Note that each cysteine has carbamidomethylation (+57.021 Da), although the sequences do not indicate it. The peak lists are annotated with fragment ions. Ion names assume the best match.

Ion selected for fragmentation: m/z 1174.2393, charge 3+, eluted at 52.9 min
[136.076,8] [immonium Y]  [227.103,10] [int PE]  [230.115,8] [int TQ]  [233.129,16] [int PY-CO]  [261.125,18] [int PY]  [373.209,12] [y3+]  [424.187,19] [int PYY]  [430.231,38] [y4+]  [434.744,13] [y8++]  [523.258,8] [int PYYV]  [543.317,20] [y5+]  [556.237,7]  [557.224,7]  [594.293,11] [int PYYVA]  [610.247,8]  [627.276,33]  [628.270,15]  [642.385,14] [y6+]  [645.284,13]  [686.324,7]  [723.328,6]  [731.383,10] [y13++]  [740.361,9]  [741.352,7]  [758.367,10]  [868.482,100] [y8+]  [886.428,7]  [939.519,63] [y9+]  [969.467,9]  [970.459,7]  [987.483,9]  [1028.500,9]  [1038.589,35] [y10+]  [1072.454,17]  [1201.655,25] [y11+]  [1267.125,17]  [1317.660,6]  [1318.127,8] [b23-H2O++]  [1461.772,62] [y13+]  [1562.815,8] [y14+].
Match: FGFAKETTQN[Deamidated]ALQTPCYTPYYVAPEVLGPEK (speculative); FGFAKETTQNALQ[Deamidated]TPCYTPYYVAPEVLGPEK (speculative); FGFAKETTQ[Deamidated]NALQTPCYTPYYVAPEVLGPEK (speculative)
The fragments leave the site open.
Neutral mass: 3519.696 Da

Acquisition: The sample was obtained from Homo sapiens. For these spectra the fragmentation method was HCD.